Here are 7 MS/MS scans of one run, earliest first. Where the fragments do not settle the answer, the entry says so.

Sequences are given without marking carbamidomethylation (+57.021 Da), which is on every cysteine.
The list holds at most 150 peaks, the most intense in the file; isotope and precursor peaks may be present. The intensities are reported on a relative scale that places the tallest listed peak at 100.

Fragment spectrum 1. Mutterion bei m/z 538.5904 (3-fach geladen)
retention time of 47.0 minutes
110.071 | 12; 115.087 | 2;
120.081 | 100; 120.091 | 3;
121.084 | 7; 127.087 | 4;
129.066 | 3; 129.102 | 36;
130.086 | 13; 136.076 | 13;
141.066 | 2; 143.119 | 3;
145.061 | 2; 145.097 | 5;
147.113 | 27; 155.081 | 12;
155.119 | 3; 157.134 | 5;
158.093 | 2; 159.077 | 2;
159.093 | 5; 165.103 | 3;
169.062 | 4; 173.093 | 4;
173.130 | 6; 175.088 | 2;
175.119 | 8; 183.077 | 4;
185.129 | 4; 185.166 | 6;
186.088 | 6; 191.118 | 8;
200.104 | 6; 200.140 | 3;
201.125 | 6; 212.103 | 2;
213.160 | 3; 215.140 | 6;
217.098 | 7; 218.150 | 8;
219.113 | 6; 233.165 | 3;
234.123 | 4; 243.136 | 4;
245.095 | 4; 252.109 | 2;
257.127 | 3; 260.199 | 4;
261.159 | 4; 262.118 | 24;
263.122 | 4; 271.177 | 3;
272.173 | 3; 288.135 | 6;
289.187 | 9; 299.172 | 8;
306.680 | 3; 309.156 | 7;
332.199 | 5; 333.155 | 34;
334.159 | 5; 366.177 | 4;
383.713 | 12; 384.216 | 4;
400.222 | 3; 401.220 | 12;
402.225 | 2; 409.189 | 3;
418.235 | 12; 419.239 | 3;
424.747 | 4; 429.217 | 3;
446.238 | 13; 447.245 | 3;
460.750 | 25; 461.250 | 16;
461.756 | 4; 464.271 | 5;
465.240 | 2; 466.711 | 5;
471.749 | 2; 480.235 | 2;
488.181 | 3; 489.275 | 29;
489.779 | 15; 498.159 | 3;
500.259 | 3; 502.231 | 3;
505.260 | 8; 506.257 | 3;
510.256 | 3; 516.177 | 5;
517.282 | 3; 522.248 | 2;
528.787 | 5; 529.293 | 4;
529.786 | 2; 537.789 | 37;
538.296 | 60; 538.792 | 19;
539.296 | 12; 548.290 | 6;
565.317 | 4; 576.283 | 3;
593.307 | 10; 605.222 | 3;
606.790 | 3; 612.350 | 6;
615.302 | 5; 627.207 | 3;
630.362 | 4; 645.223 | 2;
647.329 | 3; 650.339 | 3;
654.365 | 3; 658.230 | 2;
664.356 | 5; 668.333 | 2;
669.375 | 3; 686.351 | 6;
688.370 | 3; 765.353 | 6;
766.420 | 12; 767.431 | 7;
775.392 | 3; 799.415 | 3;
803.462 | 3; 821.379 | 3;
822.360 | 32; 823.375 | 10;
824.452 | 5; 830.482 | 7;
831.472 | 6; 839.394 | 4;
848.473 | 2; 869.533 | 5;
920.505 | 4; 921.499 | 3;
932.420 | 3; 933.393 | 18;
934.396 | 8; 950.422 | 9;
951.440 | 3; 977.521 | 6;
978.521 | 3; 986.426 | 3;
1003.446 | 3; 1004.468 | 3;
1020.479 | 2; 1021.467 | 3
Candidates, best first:
  FNALFAQGN(-17.03)YSEAAK: possible, 55%
  FNALFAQ(-17.03)GNYSEAAK: unlikely, 15%
Precursor neutral mass: 1612.749 Da
Explained peaks (top candidate): 120.08: immonium F, 121.08: immonium F iso1, 129.10: y1-H2O+, 130.09: y1-NH3+, 136.08: immonium Y, 145.10: y3++, 147.11: y1+, 157.13: AL-CO internal, 158.09: NA-CO internal, 185.13: AL internal, 186.09: NA internal, 191.12: FA-CO internal, 200.10: AQ internal, 200.14: y2-H2O+, 201.13: y2-NH3+, 218.15: y2+, 219.11: FA internal, 233.17: LF-CO internal, 234.12: a2+, 245.10: b2-NH3+, 261.16: LF internal, 262.12: b2+, 263.12: b2+ iso1, 271.18: y3-H2O+, 289.19: y3+, 299.17: NAL internal, 332.20: ALF internal, 333.16: b3+, 334.16: b3+ iso1, 400.22: y4-H2O+, 418.24: y4+, 419.24: y4+ iso1, 429.22: b4-NH3+, 446.24: b4+, 447.25: b4+ iso1, 466.71: y9-H2O++, 502.23: y10-H2O++, 505.26: y5+, 565.32: a5+, 576.28: b5-NH3+, 593.31: b5+, 647.33: b6-NH3+, 664.36: b6+, 668.33: y6+, 765.35: y7+, 775.39: b7-NH3+, 822.36: y8+, 932.42: y9-H2O+, 933.39: y9-NH3+, 934.40: y9-NH3+ iso1, 950.42: y9+, 1003.45: y10-H2O+, 1021.47: y10+

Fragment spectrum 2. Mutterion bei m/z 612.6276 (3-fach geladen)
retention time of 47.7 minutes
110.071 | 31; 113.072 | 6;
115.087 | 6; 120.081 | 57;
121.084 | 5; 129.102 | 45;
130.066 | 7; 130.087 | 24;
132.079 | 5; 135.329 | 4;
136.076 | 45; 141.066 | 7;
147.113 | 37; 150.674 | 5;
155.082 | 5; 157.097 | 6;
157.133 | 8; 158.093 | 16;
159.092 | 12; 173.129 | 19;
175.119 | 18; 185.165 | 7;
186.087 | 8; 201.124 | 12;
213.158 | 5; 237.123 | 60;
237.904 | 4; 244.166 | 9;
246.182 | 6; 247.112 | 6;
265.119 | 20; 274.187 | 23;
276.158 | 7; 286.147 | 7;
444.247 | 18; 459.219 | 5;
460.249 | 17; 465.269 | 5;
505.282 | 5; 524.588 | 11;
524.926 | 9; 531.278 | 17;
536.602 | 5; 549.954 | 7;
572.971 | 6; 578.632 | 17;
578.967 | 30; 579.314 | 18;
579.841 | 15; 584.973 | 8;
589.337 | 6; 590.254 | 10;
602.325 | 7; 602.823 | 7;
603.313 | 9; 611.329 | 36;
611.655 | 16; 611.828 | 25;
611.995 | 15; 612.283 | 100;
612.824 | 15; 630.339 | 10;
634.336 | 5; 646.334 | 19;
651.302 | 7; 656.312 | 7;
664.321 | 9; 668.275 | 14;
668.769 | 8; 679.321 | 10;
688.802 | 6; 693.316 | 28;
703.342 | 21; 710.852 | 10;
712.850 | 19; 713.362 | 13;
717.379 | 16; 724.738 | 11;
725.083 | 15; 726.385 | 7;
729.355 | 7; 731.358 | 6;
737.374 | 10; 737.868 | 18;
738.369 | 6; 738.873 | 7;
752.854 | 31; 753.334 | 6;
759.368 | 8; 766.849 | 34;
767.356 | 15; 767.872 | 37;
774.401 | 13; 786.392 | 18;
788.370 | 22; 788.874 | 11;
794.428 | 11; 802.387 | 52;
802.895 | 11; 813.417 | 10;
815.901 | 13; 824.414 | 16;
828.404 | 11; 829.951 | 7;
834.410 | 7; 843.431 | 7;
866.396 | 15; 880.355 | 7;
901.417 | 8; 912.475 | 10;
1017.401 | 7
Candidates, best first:
  TYFPH(+15.99)FDVSHGSAQVK: likely, 65%
Precursor neutral mass: 1834.861 Da
Explained peaks: 110.07: immonium H, 120.08: immonium F, 121.08: immonium F iso1, 129.10: y1-H2O+, 130.09: y1-NH3+, 136.08: immonium Y, 147.11: y1+, 237.12: a2+, 246.18: y2+, 247.11: b2-H2O+, 265.12: b2+, 524.59: y14+++, 524.93: y14+++ iso1, 589.34: y6+, 664.32: y12++, 712.85: y13++, 726.39: y7+, 786.39: y14++, 813.42: y8+, 912.48: y9+

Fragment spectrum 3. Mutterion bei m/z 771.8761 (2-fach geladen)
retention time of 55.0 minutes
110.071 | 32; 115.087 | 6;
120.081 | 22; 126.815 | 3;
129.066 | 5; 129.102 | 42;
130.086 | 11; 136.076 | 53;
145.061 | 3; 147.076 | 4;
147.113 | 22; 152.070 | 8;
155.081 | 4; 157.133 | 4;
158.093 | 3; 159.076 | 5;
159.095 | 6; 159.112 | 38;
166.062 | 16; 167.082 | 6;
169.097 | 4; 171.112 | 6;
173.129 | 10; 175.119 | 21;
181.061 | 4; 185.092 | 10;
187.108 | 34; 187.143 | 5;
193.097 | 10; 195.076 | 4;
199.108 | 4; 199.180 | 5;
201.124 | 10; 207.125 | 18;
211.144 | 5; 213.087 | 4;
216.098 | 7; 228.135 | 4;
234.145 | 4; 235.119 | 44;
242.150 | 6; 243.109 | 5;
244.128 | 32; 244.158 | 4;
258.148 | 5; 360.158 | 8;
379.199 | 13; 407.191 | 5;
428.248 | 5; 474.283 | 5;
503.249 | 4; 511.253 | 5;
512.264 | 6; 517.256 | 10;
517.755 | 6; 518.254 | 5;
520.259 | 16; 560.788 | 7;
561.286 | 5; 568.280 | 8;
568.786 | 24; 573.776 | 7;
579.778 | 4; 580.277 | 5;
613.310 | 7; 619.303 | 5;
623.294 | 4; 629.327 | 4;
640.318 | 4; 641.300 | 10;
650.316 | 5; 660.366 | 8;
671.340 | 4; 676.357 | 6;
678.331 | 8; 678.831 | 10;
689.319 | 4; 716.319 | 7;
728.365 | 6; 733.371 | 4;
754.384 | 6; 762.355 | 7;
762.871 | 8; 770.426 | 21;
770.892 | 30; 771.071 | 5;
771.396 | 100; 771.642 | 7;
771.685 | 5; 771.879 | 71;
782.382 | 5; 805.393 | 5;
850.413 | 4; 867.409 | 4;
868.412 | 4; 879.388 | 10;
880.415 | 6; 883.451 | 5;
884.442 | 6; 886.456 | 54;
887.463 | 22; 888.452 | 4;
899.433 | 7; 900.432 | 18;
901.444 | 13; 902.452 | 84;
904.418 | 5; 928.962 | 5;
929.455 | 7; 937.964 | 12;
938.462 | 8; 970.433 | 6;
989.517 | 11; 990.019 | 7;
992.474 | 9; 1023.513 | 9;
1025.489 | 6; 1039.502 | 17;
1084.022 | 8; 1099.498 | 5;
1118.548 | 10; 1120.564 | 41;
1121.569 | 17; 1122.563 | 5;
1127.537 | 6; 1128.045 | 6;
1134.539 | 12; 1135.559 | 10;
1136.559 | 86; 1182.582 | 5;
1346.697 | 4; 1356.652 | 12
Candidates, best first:
  SVGYPHPEW(+15.99)IWR: likely, 70%
  SVGYPHPEWIW(+15.99)R: unlikely, 5%
Precursor neutral mass: 1541.738 Da
Explained peaks (top candidate): 110.07: immonium H, 136.08: immonium Y, 158.09: y1-NH3+, 159.10: immonium W, 159.11: a2+, 169.10: b2-H2O+, 175.12: y1+, 187.11: b2+, 207.13: PH-CO internal, 235.12: PH internal, 244.13: b3+, 379.20: a4+, 407.19: b4+, 474.28: y3+, 511.25: y7-H2O++, 520.26: y7++, 568.79: y8++, 613.31: a6+, 623.29: b6-H2O+, 641.30: b6+, 650.32: y9++, 676.36: y4+, 678.83: y10++, 728.37: y11++, 762.87: parent-H2O++, 771.88: parent++, 805.39: y5+, 867.41: b8+, 868.41: b8+ iso1, 884.44: y6-H2O+, 902.45: y6+, 1039.50: y7+, 1118.55: y8-H2O+, 1136.56: y8+, 1356.65: y10+

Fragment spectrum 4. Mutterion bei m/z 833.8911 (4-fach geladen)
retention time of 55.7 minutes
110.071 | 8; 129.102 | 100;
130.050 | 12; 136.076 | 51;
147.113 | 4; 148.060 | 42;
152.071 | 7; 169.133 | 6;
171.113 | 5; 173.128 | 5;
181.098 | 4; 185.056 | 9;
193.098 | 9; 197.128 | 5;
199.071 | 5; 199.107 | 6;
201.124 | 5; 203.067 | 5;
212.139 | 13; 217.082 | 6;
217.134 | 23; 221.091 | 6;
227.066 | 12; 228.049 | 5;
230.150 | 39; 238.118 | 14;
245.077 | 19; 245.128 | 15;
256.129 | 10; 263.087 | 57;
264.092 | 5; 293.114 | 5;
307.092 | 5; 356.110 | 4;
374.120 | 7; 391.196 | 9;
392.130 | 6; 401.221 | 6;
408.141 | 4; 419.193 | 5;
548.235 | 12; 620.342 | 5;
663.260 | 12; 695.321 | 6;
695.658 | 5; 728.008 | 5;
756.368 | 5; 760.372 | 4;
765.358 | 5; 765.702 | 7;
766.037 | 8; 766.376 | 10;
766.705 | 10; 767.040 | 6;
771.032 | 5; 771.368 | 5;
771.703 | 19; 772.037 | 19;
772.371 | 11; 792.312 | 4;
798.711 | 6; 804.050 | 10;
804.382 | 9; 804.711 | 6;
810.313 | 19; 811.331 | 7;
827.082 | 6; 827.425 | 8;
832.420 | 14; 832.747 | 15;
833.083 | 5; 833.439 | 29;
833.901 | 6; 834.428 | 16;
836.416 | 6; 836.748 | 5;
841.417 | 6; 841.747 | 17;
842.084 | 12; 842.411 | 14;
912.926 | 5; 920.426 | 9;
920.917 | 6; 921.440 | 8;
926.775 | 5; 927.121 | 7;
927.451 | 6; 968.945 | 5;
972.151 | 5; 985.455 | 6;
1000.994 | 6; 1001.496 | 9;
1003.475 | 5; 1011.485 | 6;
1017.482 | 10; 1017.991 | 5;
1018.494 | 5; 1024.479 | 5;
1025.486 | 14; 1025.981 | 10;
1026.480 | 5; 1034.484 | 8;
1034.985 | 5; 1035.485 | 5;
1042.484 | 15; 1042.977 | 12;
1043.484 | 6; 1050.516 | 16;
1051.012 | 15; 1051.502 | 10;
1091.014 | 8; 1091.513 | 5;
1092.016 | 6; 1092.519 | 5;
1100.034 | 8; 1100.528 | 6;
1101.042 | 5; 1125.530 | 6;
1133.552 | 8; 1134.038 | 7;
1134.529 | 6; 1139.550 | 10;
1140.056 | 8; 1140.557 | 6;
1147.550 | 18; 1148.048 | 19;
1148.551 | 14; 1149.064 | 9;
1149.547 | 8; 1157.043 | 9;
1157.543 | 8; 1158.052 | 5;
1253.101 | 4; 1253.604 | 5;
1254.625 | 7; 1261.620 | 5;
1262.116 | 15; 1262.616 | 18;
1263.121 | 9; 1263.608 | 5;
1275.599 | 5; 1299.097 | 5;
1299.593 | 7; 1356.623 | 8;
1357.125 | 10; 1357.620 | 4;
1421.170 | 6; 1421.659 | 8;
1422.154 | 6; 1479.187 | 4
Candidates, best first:
  TKPFPW(+15.99)GDGNHTLFHNPHVNPLPTGYEDE: unlikely, 15%
  TKPFPWGDGNH(+15.99)TLFHNPHVNPLPTGYEDE: unlikely, 5%
  TKPFPWGDGNHTLFH(+15.99)NPHVNPLPTGYEDE: unlikely, 5%
Precursor neutral mass: 3331.535 Da
Explained peaks (top candidate): 110.07: immonium H, 130.05: y1-H2O+, 136.08: immonium Y, 148.06: y1+, 212.14: b2-H2O+, 230.15: b2+, 238.12: PTG-H2O internal, 245.08: y2-H2O+, 256.13: PTG internal, 263.09: y2+, 264.09: y2+ iso1, 374.12: y3-H2O+, 392.13: y3+, 408.14: YED internal, 419.19: PTGY internal, 548.24: PTGYE internal, 663.26: PTGYED internal, 771.70: b20+++, 772.04: b20+++ iso1, 772.37: b20+++ iso2, 804.05: b21+++, 804.38: b21+++ iso1, 804.71: b21+++ iso2, 810.31: y7+, 841.75: b22+++, 842.08: b22+++ iso1, 842.41: b22+++ iso2, 1091.01: b19-H2O++, 1091.51: b19-H2O++ iso1, 1092.02: b19-H2O++ iso2, 1092.52: b19-H2O++ iso3, 1100.03: b19++, 1100.53: b19++ iso1, 1157.04: b20++, 1157.54: b20++ iso1, 1158.05: b20++ iso2, 1262.12: b22++, 1262.62: b22++ iso1, 1263.12: b22++ iso2

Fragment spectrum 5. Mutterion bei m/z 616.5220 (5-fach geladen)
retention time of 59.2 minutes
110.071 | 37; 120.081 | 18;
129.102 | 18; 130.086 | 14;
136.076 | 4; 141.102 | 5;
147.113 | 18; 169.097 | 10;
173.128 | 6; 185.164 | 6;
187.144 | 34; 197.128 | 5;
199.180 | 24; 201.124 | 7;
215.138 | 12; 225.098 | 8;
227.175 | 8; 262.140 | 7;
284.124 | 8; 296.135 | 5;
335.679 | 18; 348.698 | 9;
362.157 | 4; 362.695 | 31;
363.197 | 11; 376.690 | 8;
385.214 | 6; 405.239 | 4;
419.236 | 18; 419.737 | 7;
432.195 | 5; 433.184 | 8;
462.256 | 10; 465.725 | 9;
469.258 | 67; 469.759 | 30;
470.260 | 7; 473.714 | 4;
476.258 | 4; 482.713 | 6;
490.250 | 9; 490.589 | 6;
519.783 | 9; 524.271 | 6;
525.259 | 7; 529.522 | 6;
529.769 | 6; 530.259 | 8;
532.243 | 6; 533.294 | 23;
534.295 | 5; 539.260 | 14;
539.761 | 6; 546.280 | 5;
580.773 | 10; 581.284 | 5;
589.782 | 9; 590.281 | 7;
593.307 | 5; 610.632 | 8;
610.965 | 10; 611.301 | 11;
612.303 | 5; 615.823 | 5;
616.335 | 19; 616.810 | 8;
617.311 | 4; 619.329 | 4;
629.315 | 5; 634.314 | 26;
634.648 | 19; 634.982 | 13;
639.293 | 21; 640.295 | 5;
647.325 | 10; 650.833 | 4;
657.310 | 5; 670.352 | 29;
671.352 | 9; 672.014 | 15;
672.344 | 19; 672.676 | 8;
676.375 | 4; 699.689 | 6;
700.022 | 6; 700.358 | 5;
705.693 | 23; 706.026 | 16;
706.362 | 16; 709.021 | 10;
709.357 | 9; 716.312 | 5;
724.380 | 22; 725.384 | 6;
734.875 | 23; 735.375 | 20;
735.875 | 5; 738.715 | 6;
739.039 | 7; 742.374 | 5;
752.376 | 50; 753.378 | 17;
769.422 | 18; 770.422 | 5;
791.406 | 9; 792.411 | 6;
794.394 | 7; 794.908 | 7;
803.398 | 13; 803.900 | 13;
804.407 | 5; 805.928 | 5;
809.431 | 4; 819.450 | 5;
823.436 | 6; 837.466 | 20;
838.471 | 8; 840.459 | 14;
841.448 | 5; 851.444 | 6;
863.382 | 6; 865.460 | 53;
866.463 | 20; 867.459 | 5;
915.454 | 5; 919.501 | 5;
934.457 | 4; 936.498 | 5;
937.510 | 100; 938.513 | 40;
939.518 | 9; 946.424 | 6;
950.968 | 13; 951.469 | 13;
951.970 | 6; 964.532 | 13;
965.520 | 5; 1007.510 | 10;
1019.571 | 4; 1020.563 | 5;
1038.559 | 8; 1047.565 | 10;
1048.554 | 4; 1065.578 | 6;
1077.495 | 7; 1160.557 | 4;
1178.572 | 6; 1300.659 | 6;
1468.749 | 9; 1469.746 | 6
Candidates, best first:
  LLS(+27.99)HCLLVTLASHHPADFTPAVHASLDK: possible, 55%
  (+27.99)-LLSHCLLVTLASHHPADFTPAVHASLDK: unlikely, 30%
Precursor neutral mass: 3077.574 Da
Explained peaks (top candidate): 110.07: immonium H, 120.08: immonium F, 129.10: y1-H2O+, 130.09: y1-NH3+, 141.10: PA-CO internal, 147.11: y1+, 169.10: PA internal, 173.13: VT-CO internal, 187.14: TL-CO internal, 197.13: TL-H2O internal, 199.18: a2+, 201.12: VT internal, 215.14: TL internal, 225.10: SH internal, 227.18: b2+, 262.14: y2+, 284.12: PAD internal, 296.14: ASH internal, 335.68: y6++, 362.16: SHH internal, 376.69: b6++, 385.21: y7++, 462.26: y4+, 469.26: y9++, 469.76: y9++ iso1, 470.26: y9++ iso2, 490.25: y14+++, 490.59: y14+++ iso1, 519.78: y10++, 532.24: PADFT internal, 533.29: y5+, 534.30: y5+ iso1, 610.63: y17+++, 610.97: y17+++ iso1, 611.30: a5+, 612.30: a5+ iso1, 634.31: y18+++, 634.65: y18+++ iso1, 634.98: y18+++ iso2, 639.29: b5+, 640.30: b5+ iso1, 650.83: y12++, 670.35: y6+, 671.35: y6+ iso1, 672.01: y19+++, 672.34: y19+++ iso1, 672.68: y19+++ iso2, 705.69: y20+++, 706.03: y20+++ iso1, 706.36: y20+++ iso2, 724.38: a6+, 725.38: a6+ iso1, 734.88: y14++, 735.38: y14++ iso1, 735.88: y14++ iso2, 738.72: y21+++, 752.38: b6+, 753.38: b6+ iso1, 769.42: y7+, 770.42: y7+ iso1, 794.39: y15-H2O++, 803.40: y15++, 803.90: y15++ iso1, 804.41: y15++ iso2, 805.93: b14++, 823.44: y8-NH3+, 837.47: a7+, 838.47: a7+ iso1, 840.46: y8+, 865.46: b7+, 866.46: b7+ iso1, 867.46: b7+ iso2, 915.45: y17++, 919.50: y9-H2O+, 937.51: y9+, 938.51: y9+ iso1, 939.52: y9+ iso2, 950.97: y18++, 951.47: y18++ iso1, 951.97: y18++ iso2, 964.53: b8+, 1007.51: y19++, 1038.56: y10+, 1047.57: b9-H2O+, 1065.58: b9+, 1300.66: y12+, 1468.75: y14+, 1469.75: y14+ iso1

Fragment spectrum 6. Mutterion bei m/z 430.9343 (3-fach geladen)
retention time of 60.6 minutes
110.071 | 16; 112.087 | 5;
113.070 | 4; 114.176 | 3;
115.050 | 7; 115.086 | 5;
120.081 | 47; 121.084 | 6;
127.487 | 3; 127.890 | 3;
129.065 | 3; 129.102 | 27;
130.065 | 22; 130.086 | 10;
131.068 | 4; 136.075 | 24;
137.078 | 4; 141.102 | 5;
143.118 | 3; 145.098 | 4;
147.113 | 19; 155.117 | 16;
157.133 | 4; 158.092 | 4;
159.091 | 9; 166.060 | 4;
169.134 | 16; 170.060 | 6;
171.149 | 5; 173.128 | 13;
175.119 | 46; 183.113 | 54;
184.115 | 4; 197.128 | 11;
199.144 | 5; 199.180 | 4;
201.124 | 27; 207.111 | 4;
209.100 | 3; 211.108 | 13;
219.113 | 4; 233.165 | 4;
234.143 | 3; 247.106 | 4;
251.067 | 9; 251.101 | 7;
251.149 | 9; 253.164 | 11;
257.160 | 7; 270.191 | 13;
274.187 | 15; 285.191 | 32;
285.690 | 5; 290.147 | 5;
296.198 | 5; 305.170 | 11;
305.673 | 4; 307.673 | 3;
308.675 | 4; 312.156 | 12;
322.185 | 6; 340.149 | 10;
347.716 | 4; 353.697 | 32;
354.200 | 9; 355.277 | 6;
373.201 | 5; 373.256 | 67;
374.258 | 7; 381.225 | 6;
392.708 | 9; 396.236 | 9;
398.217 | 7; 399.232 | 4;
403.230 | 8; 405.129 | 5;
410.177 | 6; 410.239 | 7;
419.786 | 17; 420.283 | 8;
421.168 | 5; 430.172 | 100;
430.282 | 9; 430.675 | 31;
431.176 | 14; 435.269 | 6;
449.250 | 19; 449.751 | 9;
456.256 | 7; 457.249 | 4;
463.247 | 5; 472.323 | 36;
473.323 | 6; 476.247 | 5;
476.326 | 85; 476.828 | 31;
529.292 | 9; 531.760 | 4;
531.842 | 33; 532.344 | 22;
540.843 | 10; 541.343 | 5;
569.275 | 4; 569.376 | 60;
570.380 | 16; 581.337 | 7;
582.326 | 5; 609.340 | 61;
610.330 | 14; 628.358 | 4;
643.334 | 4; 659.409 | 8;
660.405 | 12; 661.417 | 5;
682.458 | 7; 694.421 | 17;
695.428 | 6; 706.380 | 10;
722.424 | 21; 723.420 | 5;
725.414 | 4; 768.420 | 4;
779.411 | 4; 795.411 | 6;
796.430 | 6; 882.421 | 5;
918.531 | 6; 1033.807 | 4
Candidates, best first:
  D(-18.01)LEIRIPVVVR: possible, 55%
  DLE(-18.01)IRIPVVVR: unlikely, 35%
From protein: Succinate--CoA ligase [ADP-forming] subunit beta, mitochondrial (Sucla2, Q9Z2I9)
Precursor neutral mass: 1289.781 Da
Explained peaks (top candidate): 112.09: immonium R-NH3, 158.09: y1-NH3+, 169.13: PV-CO internal, 171.15: VV-CO internal, 175.12: y1+, 183.11: a2+, 184.12: a2+ iso1, 197.13: PV internal, 199.14: VV internal, 211.11: b2+, 257.16: y2-NH3+, 270.19: IR internal, 274.19: y2+, 285.19: y5++, 285.69: y5++ iso1, 296.20: PVV internal, 305.17: b5++, 305.67: b5++ iso1, 312.16: a3+, 340.15: b3+, 373.26: y3+, 374.26: y3+ iso1, 381.23: EIR-H2O internal, 399.23: EIR internal, 410.24: b7++, 419.79: y7++, 472.32: y4+, 473.32: y4+ iso1, 476.33: y8++, 476.83: y8++ iso1, 531.84: y9-H2O++, 532.34: y9-H2O++ iso1, 540.84: y9++, 541.34: y9++ iso1, 569.38: y5+, 570.38: y5+ iso1, 581.34: a5+, 609.34: b5+, 682.46: y6+, 694.42: a6+, 695.43: a6+ iso1, 722.42: b6+, 918.53: b8+

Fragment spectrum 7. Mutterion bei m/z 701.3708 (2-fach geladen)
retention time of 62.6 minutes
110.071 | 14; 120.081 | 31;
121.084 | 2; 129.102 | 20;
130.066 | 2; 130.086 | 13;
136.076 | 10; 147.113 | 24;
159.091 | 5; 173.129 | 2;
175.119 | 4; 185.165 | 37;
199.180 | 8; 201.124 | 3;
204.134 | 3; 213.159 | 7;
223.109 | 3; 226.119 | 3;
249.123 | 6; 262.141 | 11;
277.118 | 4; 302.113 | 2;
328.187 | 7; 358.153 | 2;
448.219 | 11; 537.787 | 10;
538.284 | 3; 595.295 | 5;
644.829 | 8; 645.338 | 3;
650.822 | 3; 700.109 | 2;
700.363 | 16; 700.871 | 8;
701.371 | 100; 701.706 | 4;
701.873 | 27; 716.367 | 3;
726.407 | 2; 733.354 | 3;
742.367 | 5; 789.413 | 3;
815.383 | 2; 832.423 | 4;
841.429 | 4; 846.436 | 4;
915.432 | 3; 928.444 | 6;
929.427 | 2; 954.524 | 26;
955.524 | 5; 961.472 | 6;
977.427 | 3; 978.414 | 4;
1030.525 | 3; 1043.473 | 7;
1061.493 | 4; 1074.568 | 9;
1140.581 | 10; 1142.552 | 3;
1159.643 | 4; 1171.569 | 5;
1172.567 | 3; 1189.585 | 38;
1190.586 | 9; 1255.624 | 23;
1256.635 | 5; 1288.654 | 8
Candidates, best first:
  LVDLERLDWDK: confident, 99%
Explained intensity: 68%
Precursor neutral mass: 1400.727 Da
Explained peaks: 129.10: y1-H2O+, 130.09: y1-NH3+, 147.11: y1+, 159.09: immonium W, 185.17: a2+, 213.16: b2+, 262.14: y2+, 302.11: DW internal, 328.19: b3+, 448.22: y3+, 537.79: y8++, 538.28: y8++ iso1, 595.30: y9++, 644.83: y10++, 701.37: parent++, 701.87: parent++ iso1, 726.41: b6+, 832.42: y6+, 954.52: b8+, 955.52: b8+ iso1, 961.47: y7+, 1074.57: y8+, 1171.57: y9-H2O+, 1172.57: y9-H2O+ iso1, 1189.59: y9+, 1190.59: y9+ iso1, 1255.62: b10+, 1256.64: b10+ iso1, 1288.65: y10+

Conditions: The study covers Homo sapiens and Mus musculus. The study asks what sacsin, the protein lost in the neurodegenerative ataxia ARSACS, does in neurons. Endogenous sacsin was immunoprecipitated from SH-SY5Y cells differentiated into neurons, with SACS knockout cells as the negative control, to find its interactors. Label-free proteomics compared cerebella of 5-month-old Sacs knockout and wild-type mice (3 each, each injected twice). Conditions of this sample: strain: C57BL/6; material: cerebellum; genotype: wild type; extract: whole tissue lysate (8 M urea); method: Orbitrap Exploris 480. Proteins were subjected to digestion with trypsin. Fragment ions were generated by HCD.